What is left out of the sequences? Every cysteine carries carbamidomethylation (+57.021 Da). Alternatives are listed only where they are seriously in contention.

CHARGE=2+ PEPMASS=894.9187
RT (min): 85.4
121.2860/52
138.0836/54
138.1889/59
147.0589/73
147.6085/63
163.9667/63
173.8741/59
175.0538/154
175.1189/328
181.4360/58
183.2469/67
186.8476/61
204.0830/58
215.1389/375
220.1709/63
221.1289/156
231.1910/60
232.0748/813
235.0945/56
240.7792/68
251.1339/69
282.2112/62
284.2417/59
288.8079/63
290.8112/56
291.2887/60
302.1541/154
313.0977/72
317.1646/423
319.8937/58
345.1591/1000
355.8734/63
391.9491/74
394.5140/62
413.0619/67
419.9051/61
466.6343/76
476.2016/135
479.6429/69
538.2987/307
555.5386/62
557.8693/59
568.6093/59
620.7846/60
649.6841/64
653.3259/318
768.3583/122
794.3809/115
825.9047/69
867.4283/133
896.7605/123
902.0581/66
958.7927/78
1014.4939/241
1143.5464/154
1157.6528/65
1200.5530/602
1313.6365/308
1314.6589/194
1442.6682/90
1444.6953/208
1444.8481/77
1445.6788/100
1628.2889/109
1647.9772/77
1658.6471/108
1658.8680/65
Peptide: [Carbamyl]-MGLMLGEFVDDYTVR 99%
Elemental formula: C78H121N19O25S2
Calculated monoisotopic mass: 1787.8222 Da
Backbone bonds with an ion: 12 of 14
Protein: 26S proteasome non-ATPase regulatory subunit 14 (PSMD14, O00487)
Residues: 54-68
Taxon: Homo sapiens
Observed mass: 1787.823 Da
Peak assignments:
- 147.0589: a1
- 175.0538: b1
- 175.1189: y1
- 204.0830: a2
- 232.0748: b2
- 302.1541: internal GLM
- 317.1646: a3
- 345.1591: b3
- 476.2016: b4
- 538.2987: y4
- 653.3259: y5
- 768.3583: y6
- 867.4283: y7
- 1014.4939: y8
- 1143.5464: y9
- 1200.5530: y10
- 1313.6365: y11
- 1444.6953: y12

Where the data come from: The sample originates from Homo sapiens. Experimental condition: clinical group: histologically normal; time: adult; material: monocytes; extract: basic reversed-phase peptide fractionation; method: basic reversed-phase fractionation, LTQ Orbitrap Elite; fraction: 22. The spectra were recorded with HCD fragmentation.